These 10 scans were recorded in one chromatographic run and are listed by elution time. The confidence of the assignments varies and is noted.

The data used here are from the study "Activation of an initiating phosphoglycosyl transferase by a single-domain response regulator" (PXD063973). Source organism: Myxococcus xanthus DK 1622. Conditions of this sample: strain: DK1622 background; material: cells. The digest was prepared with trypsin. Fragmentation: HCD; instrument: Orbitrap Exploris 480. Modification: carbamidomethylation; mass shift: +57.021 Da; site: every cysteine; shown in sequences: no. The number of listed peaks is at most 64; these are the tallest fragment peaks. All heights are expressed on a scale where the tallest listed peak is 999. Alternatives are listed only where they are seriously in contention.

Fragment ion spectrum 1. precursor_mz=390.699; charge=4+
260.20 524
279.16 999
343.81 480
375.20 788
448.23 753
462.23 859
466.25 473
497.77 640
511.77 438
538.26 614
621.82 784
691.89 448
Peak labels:
y3 375.20
y4 538.26
y11++ 621.82
b9++ 462.23
b10++ 511.77
Peptide: VAM(+15.99)THRPGGVYEAR
Posterior probability: 90%
Calculated mass: 1558.7674 Da; Explained intensity: 45%

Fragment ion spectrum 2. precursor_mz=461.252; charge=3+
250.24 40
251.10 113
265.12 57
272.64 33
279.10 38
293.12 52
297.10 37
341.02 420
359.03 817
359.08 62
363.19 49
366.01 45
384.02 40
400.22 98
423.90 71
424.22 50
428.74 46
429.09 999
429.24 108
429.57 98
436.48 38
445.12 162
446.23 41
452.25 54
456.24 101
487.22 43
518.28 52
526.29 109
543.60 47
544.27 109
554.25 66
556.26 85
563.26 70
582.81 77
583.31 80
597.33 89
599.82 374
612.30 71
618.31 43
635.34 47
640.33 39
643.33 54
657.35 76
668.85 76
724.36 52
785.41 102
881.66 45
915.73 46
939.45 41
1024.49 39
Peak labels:
y5 597.33
b5 544.27
b5++ 272.64
b6 657.35
b7 785.41
b9++ 518.28
b10++ 582.81
b11++ 618.31
b6-NH3 640.33
b10++ isotope 583.31
Peptide: MRNAAIQHIEAK
Posterior probability: 90%
Calculated mass: 1380.7296 Da; Explained intensity: 12%

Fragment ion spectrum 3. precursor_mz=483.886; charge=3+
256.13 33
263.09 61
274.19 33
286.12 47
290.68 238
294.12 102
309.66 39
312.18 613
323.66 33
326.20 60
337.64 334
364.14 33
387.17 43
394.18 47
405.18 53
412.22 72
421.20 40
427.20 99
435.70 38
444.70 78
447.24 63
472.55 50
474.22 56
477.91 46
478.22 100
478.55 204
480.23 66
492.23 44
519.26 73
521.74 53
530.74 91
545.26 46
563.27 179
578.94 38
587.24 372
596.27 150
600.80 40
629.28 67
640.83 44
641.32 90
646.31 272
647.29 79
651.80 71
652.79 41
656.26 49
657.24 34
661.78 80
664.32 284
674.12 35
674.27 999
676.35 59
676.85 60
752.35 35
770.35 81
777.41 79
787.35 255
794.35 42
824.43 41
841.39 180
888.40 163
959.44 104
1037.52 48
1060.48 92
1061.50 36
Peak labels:
y2 274.19
y7 824.43
y11++ 651.80
Peptide: FDDM(+15.99)TGQEHVVR
Posterior probability: 90%
Calculated mass: 1448.6354 Da; Explained intensity: 2%
Likely also present: KMMTATLSCDHR (3+, m/z 484.22): y2 312.18, y3 427.20, b4 492.23, b5 563.27, y4 587.24, b6 664.32, y5 674.27, y6 787.35, y7 888.40, y8 959.44, y9 1060.48

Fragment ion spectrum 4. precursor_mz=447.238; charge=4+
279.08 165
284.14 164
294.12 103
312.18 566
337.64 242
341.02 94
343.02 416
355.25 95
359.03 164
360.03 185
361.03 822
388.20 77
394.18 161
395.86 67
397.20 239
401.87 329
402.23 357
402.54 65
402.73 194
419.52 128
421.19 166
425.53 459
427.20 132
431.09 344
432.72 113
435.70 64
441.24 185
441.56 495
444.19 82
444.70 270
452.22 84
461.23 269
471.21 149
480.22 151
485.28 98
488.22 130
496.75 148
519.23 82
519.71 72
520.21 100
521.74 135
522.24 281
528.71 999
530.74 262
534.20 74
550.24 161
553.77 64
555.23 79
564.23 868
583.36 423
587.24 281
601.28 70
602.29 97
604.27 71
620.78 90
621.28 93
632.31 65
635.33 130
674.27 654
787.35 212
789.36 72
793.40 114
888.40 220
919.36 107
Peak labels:
y12++ 553.77
y13++ 602.29
y13+++ 401.87
b3 355.25
b5 583.36
Peptide: RVVIDPGHGGHDTGAIGK
Posterior probability: 60%
Likely also present: MM(+15.99)TATLSCDHR (3+, m/z 446.86): b2 279.08, y2 312.18, y3 427.20, y4 587.24, y5 674.27, y6 787.35, y7 888.40

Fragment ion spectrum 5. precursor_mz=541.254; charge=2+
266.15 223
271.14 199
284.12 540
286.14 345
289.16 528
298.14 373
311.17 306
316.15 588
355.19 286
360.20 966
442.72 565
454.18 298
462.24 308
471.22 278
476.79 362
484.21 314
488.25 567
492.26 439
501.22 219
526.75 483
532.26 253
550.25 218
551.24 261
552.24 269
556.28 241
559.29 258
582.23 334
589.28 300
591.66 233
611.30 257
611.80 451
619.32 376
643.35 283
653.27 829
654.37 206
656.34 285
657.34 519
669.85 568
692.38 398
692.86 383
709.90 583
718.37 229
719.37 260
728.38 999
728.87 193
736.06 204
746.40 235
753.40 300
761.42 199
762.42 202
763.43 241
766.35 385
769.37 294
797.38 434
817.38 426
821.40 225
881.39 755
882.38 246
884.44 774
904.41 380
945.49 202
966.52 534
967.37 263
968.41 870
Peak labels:
y3 454.18
y4 582.23
y5 653.27
y6 766.35
y7 881.39
y8 968.41
b3 316.15
y7-CH4SO 817.38
y8-CH4SO 904.41
b3-H2O 298.14
b6-NH3 611.30
Peptide: LSDLAQCM(+15.99)K
Posterior probability: 99%
Calculated mass: 1080.4944 Da; Explained intensity: 22%

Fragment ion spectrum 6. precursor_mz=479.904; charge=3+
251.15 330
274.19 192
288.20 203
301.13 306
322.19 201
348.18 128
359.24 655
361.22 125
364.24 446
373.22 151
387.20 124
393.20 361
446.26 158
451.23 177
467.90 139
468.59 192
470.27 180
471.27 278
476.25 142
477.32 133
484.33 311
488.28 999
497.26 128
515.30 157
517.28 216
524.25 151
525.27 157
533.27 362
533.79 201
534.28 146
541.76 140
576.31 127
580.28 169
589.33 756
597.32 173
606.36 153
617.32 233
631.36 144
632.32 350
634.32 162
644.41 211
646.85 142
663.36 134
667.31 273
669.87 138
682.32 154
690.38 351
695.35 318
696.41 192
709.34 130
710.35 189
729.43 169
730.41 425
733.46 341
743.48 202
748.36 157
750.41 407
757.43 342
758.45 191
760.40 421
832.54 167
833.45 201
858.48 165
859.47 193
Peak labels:
y2 274.19
y3 361.22
y4 476.25
y5 533.27
y6 634.32
y7 748.36
b5-H2O 525.27
Peptide: QDVTVFNTGDSVR
Posterior probability: 90%
Calculated mass: 1436.6896 Da; Explained intensity: 8%
Likely also present: LLHLSGETTEALR (3+, m/z 480.60): y2 288.20, y3 359.24, b3 364.24, b4 477.32, y4 488.28, y5 589.33, y6 690.38, b7 750.41

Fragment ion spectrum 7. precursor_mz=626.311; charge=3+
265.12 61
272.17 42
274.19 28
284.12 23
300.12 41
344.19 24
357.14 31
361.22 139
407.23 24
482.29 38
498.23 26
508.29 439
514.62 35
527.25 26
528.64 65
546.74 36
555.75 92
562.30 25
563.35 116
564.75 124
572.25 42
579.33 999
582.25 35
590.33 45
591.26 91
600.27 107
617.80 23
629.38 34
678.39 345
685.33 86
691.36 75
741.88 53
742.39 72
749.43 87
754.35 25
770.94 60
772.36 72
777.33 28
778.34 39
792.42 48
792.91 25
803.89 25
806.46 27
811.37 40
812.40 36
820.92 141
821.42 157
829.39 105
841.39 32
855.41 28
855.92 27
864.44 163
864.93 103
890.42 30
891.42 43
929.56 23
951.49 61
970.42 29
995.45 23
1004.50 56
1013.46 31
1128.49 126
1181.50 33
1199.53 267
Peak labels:
y2 274.19
y3 361.22
y4 508.29
y5 579.33
y6 678.39
y7 749.43
y9 951.49
b5 572.25
b6 685.33
b7 772.36
b8 829.39
b10 1013.46
b11 1128.49
b11++ 564.75
b12 1199.53
b12++ 600.27
y3-NH3 344.19
y5-NH3 562.30
b7-H2O 754.35
b8-H2O 811.37
b10-H2O 995.45
b10-H2O++ 498.23
b11-H2O++ 555.75
b12-H2O++ 591.26
PSD internal 300.12
Peptide: GTEFHLSGPSDAVAFSVR
Posterior probability: 99%
Calculated mass: 1875.9115 Da; Explained intensity: 63%

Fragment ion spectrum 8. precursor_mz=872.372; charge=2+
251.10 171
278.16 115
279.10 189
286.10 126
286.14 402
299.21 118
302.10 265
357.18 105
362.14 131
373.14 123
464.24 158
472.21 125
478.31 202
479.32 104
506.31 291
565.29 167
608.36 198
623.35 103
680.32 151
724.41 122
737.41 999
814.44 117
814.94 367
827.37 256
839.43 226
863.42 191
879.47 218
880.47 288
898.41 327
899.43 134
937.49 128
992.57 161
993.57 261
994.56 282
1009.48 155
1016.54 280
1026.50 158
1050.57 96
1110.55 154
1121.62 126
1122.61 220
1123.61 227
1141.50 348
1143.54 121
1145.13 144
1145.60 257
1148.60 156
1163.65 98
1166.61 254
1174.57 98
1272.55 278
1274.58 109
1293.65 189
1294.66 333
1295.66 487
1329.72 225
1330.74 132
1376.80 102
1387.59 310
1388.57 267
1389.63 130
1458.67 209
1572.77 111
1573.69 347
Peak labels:
y2 278.16
y3 464.24
y4 565.29
y5 680.32
y6 827.37
y7 898.41
y8 1026.50
y9 1141.50
y10 1272.55
y11 1387.59
b3 286.14
b4 357.18
b5 472.21
Peptide: VADADMDQAFDTWMK
Posterior probability: 99%
Calculated mass: 1742.7280 Da; Explained intensity: 22%
Likely also present: VAGVSGFGLSGVNAHVLIEEAPPAPAR (3+, m/z 872.47): y6 608.36, y9 937.49, y10 1050.57, b13 1145.60, y11 1163.65

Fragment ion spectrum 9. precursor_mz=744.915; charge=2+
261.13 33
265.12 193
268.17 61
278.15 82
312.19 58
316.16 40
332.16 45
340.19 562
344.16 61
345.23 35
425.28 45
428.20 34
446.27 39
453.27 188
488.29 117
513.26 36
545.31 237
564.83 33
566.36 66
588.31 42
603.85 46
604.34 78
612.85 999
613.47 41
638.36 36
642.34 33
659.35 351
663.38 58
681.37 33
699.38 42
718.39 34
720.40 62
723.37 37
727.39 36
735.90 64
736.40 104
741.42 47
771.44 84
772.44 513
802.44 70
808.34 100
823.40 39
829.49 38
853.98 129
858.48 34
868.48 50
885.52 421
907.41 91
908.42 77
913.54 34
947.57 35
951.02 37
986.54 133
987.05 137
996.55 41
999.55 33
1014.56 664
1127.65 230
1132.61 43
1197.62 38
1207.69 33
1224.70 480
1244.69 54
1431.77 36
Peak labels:
y2 278.15
y4 488.29
y5 545.31
y6 659.35
y7 772.44
y8 885.52
y9 1014.56
y10 1127.65
y11 1224.70
y11++ 612.85
y12++ 663.38
b2 265.12
y2-NH3 261.13
y9-H2O 996.55
y11-H2O++ 603.85
y11-NH3++ 604.34
b3-H2O 344.16
b6-H2O 699.38
prec-H2O++ 735.90
prec-NH3++ 736.40
GPL internal 268.17
TPL internal 312.19
PLE internal 340.19
PLEI internal 453.27
Peptide: YTPLEIINGPLMK
Posterior probability: 90%
Calculated mass: 1487.8058 Da; Explained intensity: 73%
Likely also present: M(+15.99)IAEDLGIKLDTITLQDLGR (3+, m/z 744.41): b3 332.16, y5 588.31, y7 802.44, y11 1244.69

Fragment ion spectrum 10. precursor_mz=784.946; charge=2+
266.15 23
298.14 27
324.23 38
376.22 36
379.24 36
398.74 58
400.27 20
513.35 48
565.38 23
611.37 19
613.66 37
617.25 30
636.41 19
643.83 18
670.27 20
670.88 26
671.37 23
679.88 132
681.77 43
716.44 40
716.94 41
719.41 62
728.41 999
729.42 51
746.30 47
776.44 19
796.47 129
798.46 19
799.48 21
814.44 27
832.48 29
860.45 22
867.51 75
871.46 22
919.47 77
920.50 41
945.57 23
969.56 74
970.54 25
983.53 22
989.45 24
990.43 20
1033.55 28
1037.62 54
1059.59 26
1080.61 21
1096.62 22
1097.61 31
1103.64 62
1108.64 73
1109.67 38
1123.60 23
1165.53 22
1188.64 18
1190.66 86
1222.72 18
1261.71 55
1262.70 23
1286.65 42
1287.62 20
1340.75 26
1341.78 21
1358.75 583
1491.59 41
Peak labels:
y4 376.22
y8 832.48
y9 945.57
y11 1103.64
y12 1190.66
y13 1261.71
y14 1358.75
y14++ 679.88
y15++ 728.41
b4 379.24
b11 1080.61
y14-H2O 1340.75
y14-H2O++ 670.88
y14-NH3++ 671.37
b8-H2O 719.41
b13-H2O 1262.70
prec-NH3++ 776.44
PPA internal 266.15
Peptide: LPPASGTLETLLSAAK
Posterior probability: 99%
Calculated mass: 1567.8821 Da; Explained intensity: 58%